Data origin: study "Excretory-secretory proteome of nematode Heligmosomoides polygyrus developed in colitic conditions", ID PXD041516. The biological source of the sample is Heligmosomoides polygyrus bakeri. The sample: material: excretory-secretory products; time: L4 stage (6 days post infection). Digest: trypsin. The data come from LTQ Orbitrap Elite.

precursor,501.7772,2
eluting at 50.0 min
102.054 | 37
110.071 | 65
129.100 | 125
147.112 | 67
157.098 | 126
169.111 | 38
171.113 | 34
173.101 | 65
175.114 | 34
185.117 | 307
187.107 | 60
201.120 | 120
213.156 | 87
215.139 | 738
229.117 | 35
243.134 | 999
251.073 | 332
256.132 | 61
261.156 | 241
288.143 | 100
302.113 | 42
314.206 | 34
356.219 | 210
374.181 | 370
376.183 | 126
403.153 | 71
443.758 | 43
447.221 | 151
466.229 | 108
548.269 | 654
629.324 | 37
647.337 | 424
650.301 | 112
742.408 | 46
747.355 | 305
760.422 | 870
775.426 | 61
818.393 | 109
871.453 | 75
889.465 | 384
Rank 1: IELVTADNK - 0.99
Molecular formula: C43H75N11O16
Calculated mass: 1001.5393 Da
Specificity: one end was not made by the enzyme
Order not fixed by the main ion series: none
Peak assignments:
102.054 | 37 <E immonium>
110.071 | 65 <n/a>
129.100 | 125 <n/a>
147.112 | 67 <y1>
157.098 | 126 <n/a>
169.111 | 38 <n/a>
171.113 | 34 <n/a>
173.101 | 65 <n/a>
175.114 | 34 <n/a>
185.117 | 307 <n/a>
187.107 | 60 <n/a>
201.120 | 120 <n/a>
213.156 | 87 <n/a>
215.139 | 738 <a2>
229.117 | 35 <n/a>
243.134 | 999 <b2>
251.073 | 332 <n/a>
256.132 | 61 <n/a>
261.156 | 241 <y2>
288.143 | 100 <n/a>
302.113 | 42 <n/a>
314.206 | 34 <LVT internal>
356.219 | 210 <b3>
374.181 | 370 <n/a>
376.183 | 126 <y3>
403.153 | 71 <n/a>
443.758 | 43 <n/a>
447.221 | 151 <y4>
466.229 | 108 <n/a>
548.269 | 654 <y5>
629.324 | 37 <y6-H2O>
647.337 | 424 <y6>
650.301 | 112 <n/a>
742.408 | 46 <n/a>
747.355 | 305 <n/a>
760.422 | 870 <y7>
775.426 | 61 <n/a>
818.393 | 109 <n/a>
871.453 | 75 <y8-H2O>
889.465 | 384 <y8>